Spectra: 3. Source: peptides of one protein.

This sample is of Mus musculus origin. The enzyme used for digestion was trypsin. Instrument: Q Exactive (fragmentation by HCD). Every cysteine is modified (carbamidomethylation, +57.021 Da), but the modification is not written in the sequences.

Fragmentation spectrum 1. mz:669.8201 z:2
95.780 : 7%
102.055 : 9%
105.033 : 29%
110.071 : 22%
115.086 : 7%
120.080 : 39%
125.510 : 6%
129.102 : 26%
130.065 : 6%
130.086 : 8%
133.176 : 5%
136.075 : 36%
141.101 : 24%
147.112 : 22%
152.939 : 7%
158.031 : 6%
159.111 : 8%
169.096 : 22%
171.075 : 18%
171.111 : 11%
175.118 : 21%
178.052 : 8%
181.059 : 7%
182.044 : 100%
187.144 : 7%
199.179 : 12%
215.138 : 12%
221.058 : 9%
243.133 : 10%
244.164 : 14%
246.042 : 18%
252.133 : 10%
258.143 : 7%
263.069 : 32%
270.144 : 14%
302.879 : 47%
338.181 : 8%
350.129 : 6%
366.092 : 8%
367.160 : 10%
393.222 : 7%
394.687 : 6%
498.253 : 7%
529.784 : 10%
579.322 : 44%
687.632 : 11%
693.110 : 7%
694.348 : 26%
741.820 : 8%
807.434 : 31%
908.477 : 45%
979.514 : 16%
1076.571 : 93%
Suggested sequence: DM[+15.9949]PATIDSVFAR (confidence 99%)
Peak labels:
95.780 : 7% <unassigned>
102.055 : 9% <unassigned>
105.033 : 29% <unassigned>
110.071 : 22% <unassigned>
115.086 : 7% <unassigned>
120.080 : 39% <immonium F>
125.510 : 6% <unassigned>
129.102 : 26% <unassigned>
130.065 : 6% <unassigned>
130.086 : 8% <unassigned>
133.176 : 5% <unassigned>
136.075 : 36% <unassigned>
141.101 : 24% <unassigned>
147.112 : 22% <unassigned>
152.939 : 7% <unassigned>
158.031 : 6% <unassigned>
159.111 : 8% <unassigned>
169.096 : 22% <unassigned>
171.075 : 18% <unassigned>
171.111 : 11% <unassigned>
175.118 : 21% <y1>
178.052 : 8% <unassigned>
181.059 : 7% <unassigned>
182.044 : 100% <unassigned>
187.144 : 7% <unassigned>
199.179 : 12% <unassigned>
215.138 : 12% <unassigned>
221.058 : 9% <unassigned>
243.133 : 10% <unassigned>
244.164 : 14% <unassigned>
246.042 : 18% <unassigned>
252.133 : 10% <internal PAT-H2O>
258.143 : 7% <unassigned>
263.069 : 32% <b2>
270.144 : 14% <internal PAT>
302.879 : 47% <unassigned>
338.181 : 8% <unassigned>
350.129 : 6% <unassigned>
366.092 : 8% <unassigned>
367.160 : 10% <b4-CH4SO>
393.222 : 7% <y3>
394.687 : 6% <unassigned>
498.253 : 7% <internal PATID>
529.784 : 10% <y10-H2O++>
579.322 : 44% <y5>
687.632 : 11% <unassigned>
693.110 : 7% <unassigned>
694.348 : 26% <y6>
741.820 : 8% <unassigned>
807.434 : 31% <y7>
908.477 : 45% <y8>
979.514 : 16% <y9>
1076.571 : 93% <y10>

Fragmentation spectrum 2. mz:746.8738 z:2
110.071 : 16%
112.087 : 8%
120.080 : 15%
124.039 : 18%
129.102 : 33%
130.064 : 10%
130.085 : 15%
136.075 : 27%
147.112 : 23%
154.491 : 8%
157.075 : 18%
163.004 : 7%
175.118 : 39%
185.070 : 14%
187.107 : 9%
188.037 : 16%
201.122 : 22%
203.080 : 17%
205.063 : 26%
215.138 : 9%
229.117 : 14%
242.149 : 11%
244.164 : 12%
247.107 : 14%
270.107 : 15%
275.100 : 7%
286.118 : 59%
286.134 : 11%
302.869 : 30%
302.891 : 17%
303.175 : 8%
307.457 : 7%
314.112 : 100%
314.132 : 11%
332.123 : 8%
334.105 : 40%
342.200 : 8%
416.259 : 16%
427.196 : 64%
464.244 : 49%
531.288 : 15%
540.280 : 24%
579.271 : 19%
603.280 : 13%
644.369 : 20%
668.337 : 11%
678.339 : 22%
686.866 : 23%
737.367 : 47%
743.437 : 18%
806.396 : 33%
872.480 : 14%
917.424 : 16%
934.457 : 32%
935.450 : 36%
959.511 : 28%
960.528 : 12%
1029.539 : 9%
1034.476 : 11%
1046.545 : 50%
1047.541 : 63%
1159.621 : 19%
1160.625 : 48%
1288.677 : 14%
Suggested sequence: GM[+15.9949]ELSSEVLDIQR (confidence 90%)
Peak labels:
110.071 : 16% <unassigned>
112.087 : 8% <immonium R-NH3>
120.080 : 15% <unassigned>
124.039 : 18% <unassigned>
129.102 : 33% <unassigned>
130.064 : 10% <unassigned>
130.085 : 15% <unassigned>
136.075 : 27% <unassigned>
147.112 : 23% <unassigned>
154.491 : 8% <unassigned>
157.075 : 18% <unassigned>
163.004 : 7% <unassigned>
175.118 : 39% <y1>
185.070 : 14% <unassigned>
187.107 : 9% <unassigned>
188.037 : 16% <unassigned>
201.122 : 22% <unassigned>
203.080 : 17% <unassigned>
205.063 : 26% <b2>
215.138 : 9% <unassigned>
229.117 : 14% <unassigned>
242.149 : 11% <unassigned>
244.164 : 12% <unassigned>
247.107 : 14% <unassigned>
270.107 : 15% <b3-CH4SO>
275.100 : 7% <unassigned>
286.118 : 59% <unassigned>
286.134 : 11% <unassigned>
302.869 : 30% <unassigned>
302.891 : 17% <unassigned>
303.175 : 8% <y2>
307.457 : 7% <unassigned>
314.112 : 100% <unassigned>
314.132 : 11% <unassigned>
332.123 : 8% <unassigned>
334.105 : 40% <b3>
342.200 : 8% <internal EVL>
416.259 : 16% <y3>
427.196 : 64% <unassigned>
464.244 : 49% <unassigned>
531.288 : 15% <y4>
540.280 : 24% <unassigned>
579.271 : 19% <unassigned>
603.280 : 13% <unassigned>
644.369 : 20% <y5>
668.337 : 11% <unassigned>
678.339 : 22% <unassigned>
686.866 : 23% <unassigned>
737.367 : 47% <unassigned>
743.437 : 18% <y6>
806.396 : 33% <unassigned>
872.480 : 14% <y7>
917.424 : 16% <unassigned>
934.457 : 32% <unassigned>
935.450 : 36% <unassigned>
959.511 : 28% <y8>
960.528 : 12% <unassigned>
1029.539 : 9% <unassigned>
1034.476 : 11% <unassigned>
1046.545 : 50% <y9>
1047.541 : 63% <y9 M+1>
1159.621 : 19% <y10>
1160.625 : 48% <unassigned>
1288.677 : 14% <y11>

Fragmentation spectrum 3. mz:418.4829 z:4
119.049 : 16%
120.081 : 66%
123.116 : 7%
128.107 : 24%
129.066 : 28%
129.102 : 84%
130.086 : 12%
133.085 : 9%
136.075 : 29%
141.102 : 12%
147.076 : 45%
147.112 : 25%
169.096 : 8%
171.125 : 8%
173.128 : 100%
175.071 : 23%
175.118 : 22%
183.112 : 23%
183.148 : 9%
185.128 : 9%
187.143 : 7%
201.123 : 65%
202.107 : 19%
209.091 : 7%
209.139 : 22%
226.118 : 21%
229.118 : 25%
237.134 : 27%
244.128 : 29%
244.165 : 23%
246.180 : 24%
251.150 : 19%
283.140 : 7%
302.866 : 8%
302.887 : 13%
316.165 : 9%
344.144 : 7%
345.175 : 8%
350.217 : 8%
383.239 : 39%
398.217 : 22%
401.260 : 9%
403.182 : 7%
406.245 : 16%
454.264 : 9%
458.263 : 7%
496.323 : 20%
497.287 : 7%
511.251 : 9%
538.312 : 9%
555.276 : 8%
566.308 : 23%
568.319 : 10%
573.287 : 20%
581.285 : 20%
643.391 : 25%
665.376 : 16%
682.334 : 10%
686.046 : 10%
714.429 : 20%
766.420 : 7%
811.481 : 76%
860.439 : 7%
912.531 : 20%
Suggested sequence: SSLDLDKTPAFLHVK (confidence 99%)
Peak labels:
119.049 : 16% <unassigned>
120.081 : 66% <immonium F>
123.116 : 7% <unassigned>
128.107 : 24% <unassigned>
129.066 : 28% <unassigned>
129.102 : 84% <y1-H2O>
130.086 : 12% <y1-NH3>
133.085 : 9% <unassigned>
136.075 : 29% <unassigned>
141.102 : 12% <unassigned>
147.076 : 45% <a2>
147.112 : 25% <y1>
169.096 : 8% <unassigned>
171.125 : 8% <unassigned>
173.128 : 100% <unassigned>
175.071 : 23% <b2>
175.118 : 22% <unassigned>
183.112 : 23% <unassigned>
183.148 : 9% <unassigned>
185.128 : 9% <unassigned>
187.143 : 7% <unassigned>
201.123 : 65% <unassigned>
202.107 : 19% <unassigned>
209.091 : 7% <unassigned>
209.139 : 22% <unassigned>
226.118 : 21% <unassigned>
229.118 : 25% <unassigned>
237.134 : 27% <unassigned>
244.128 : 29% <unassigned>
244.165 : 23% <unassigned>
246.180 : 24% <y2>
251.150 : 19% <unassigned>
283.140 : 7% <unassigned>
302.866 : 8% <unassigned>
302.887 : 13% <unassigned>
316.165 : 9% <internal PAF>
344.144 : 7% <internal DLD>
345.175 : 8% <internal DKT>
350.217 : 8% <internal LHV>
383.239 : 39% <y3>
398.217 : 22% <internal FLH>
401.260 : 9% <unassigned>
403.182 : 7% <b4>
406.245 : 16% <y7++>
454.264 : 9% <unassigned>
458.263 : 7% <internal LDKT>
496.323 : 20% <y4>
497.287 : 7% <internal FLHV>
511.251 : 9% <unassigned>
538.312 : 9% <unassigned>
555.276 : 8% <unassigned>
566.308 : 23% <internal PAFLH>
568.319 : 10% <unassigned>
573.287 : 20% <unassigned>
581.285 : 20% <unassigned>
643.391 : 25% <y5>
665.376 : 16% <internal PAFLHV>
682.334 : 10% <unassigned>
686.046 : 10% <unassigned>
714.429 : 20% <y6>
766.420 : 7% <unassigned>
811.481 : 76% <y7>
860.439 : 7% <b8>
912.531 : 20% <y8>

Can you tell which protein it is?
Nebulette (Nebl, Q0II04).

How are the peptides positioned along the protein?
DMPATIDSVFAR (104-115), SSLDLDKTPAFLHVK (352-366), GMELSSEVLDIQR (389-401).

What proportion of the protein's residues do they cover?
9% of the protein: 40 of 452 residues.